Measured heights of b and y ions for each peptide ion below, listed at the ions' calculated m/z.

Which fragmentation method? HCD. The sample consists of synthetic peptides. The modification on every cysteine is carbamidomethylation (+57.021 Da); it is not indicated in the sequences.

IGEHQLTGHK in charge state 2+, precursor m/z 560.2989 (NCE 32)
147.113 29 y1
171.113 12 b2
284.172 14 y2
300.155 4 b3
341.193 16 y3
342.195 2 y6 2+
410.725 67 y7 2+
437.214 22 b4
442.241 25 y4
475.246 16 y8 2+
487.246 17 b9 2+
503.757 100 y9 2+
555.325 31 y5
565.273 30 b5
678.357 15 b6
683.383 29 y6
779.405 10 b7
820.442 23 y7
836.426 20 b8
949.485 5 y8
973.485 15 b9
1006.506 15 y9

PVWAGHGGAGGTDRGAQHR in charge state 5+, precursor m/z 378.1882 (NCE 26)
156.593 5 y2 2+
175.119 22 y1
197.128 20 b2
242.137 1 y6 3+
312.178 18 y2
314.162 2 y8 3+
324.666 6 b6 2+
333.169 4 y9 3+
352.176 6 y10 3+
353.177 2 b7 2+
362.702 20 y6 2+
375.855 3 y11 3+
381.688 6 b8 2+
383.208 3 b3
417.206 4 b9 2+
420.215 16 y7 2+
440.236 3 y3
445.717 3 b10 2+
454.245 2 b4
459.553 49 b15 3+
470.739 16 y8 2+
474.228 2 b11 2+
478.563 24 y15 3+
483.232 3 b16 3+
499.250 24 y9 2+
502.242 100 y16 3+
511.266 6 b5
527.760 78 y10 2+
563.279 20 y11 2+
564.268 36 y17 3+
568.295 5 y5
591.790 23 y12 2+
620.300 84 y13 2+
688.826 3 b15 2+
717.341 11 y15 2+
752.859 4 y16 2+

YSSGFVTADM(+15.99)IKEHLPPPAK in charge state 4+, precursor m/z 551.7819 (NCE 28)
147.113 19 y1
251.103 39 b2
255.158 23 y5 2+
315.203 7 y3
380.229 2 y7 2+
412.255 25 y4
509.308 85 y5
521.945 13 y14 3+
542.225 4 b5
554.968 17 y15 3+
603.990 4 y16 3+
622.392 4 y6
622.998 9 y17 3+
638.858 4 y11 2+
641.293 4 b6
652.008 21 y18 3+
681.019 16 y19 3+
696.371 22 y12 2+
731.890 37 y13 2+
782.414 100 y14 2+
831.948 54 y15 2+
905.482 4 y16 2+
933.993 14 y17 2+
1016.589 4 y9

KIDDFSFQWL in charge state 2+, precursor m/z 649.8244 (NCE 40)
132.102 100 y1
242.186 8 b2
318.181 96 y2
357.213 56 b3
472.240 56 b4
619.309 44 b5
706.341 84 b6
853.409 44 b7
981.468 40 b8

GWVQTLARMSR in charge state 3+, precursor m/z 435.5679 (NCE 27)
175.119 3 y1
244.108 22 b2
367.211 1 y6 2+
417.734 9 y7 2+
481.764 41 y8 2+
531.298 100 y9 2+

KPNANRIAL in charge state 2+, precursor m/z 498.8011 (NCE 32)
132.102 3 y1
203.139 3 y2
226.155 6 b2
341.193 4 b6 2+
397.735 2 b7 2+
433.254 7 b8 2+
434.754 31 y8 2+
472.324 1 y4
586.367 6 y5
657.404 15 y6
771.447 37 y7
868.500 100 y8

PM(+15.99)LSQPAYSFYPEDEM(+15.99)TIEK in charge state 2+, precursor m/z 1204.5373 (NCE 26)
245.095 31 b2
276.155 9 y2
358.180 39 b3
389.239 4 y3
445.212 26 b4
490.287 4 y4
573.270 100 b5
741.360 10 b7
766.365 16 y6
881.392 4 y7
904.423 36 b8
918.406 8 y15 2+
991.455 14 b9
1107.487 92 y9
1138.524 18 b10
1270.551 35 y10
1301.587 44 b11
1417.619 12 y11
1504.651 32 y12
1642.709 3 b14
1667.714 10 y13
1835.804 28 y15

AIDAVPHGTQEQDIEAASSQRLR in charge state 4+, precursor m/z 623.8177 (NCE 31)
185.128 23 b2
300.155 10 b3
371.193 5 b4
444.754 6 y8 2+
509.275 6 y9 2+
565.817 16 y10 2+
623.331 36 y11 2+
642.652 32 y17 3+
675.003 100 y18 3+
687.360 7 y12 2+
708.026 8 y19 3+
731.705 7 y20 3+
751.882 6 y13 2+
770.047 51 y21 3+
815.911 5 y14 2+
866.435 8 y15 2+
894.945 49 y16 2+
963.475 14 y17 2+
1012.001 53 y18 2+

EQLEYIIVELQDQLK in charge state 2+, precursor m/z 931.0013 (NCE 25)
147.113 4 y1
258.108 25 b2
260.197 3 y2
371.193 11 b3
388.255 4 y3
500.235 13 b4
503.282 15 y4
631.341 16 y5
663.298 20 b5
744.425 24 y6
776.383 30 b6
802.451 1 y13 2+
873.468 53 y7
889.467 15 b7
972.536 73 y8
988.535 10 b8
1085.620 100 y9
1117.578 8 b9
1198.704 54 y10
1230.662 2 b10
1361.767 43 y11
1490.810 22 y12
1603.894 19 y13
1714.890 1 b14

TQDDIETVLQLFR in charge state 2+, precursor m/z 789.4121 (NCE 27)
175.119 11 y1
230.114 69 b2
322.187 20 y2
345.140 21 b3
435.271 22 y3
460.167 41 b4
563.330 33 y4
573.251 16 b5
676.414 62 y5
702.294 8 b6
738.888 3 y12 2+
775.482 25 y6
803.342 4 b7
876.530 59 y7
902.410 5 b8
1005.573 100 y8
1015.494 3 b9
1118.657 23 y9
1143.553 2 b10
1233.684 23 y10
1256.637 2 b11
1348.711 87 y11

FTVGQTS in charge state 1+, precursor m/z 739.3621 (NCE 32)
106.050 15 y1
207.098 72 y2
249.123 100 b2
335.156 28 y3
348.192 15 b3
405.213 30 b4
491.246 21 y5
533.272 17 b5
634.320 18 b6

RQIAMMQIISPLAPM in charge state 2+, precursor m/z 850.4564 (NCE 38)
150.058 3 y1
247.111 100 y2
318.148 8 y3
430.217 5 b7 2+
469.288 3 b4
486.760 4 b8 2+
528.285 4 y5
586.818 2 b10 2+
600.329 10 b5
731.369 7 b6
859.428 26 b7
972.512 19 b8
1085.596 9 b9
1172.628 13 b10
1382.765 6 b12
1453.802 10 b13

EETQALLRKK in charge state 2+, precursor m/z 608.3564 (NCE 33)
147.113 39 y1
259.092 21 b2
275.208 7 y2
431.309 26 y3
479.314 38 y8 2+
543.835 10 y9 2+
544.393 36 y4
657.477 56 y5
728.514 100 y6
856.573 44 y7
957.620 59 y8
1069.600 17 b9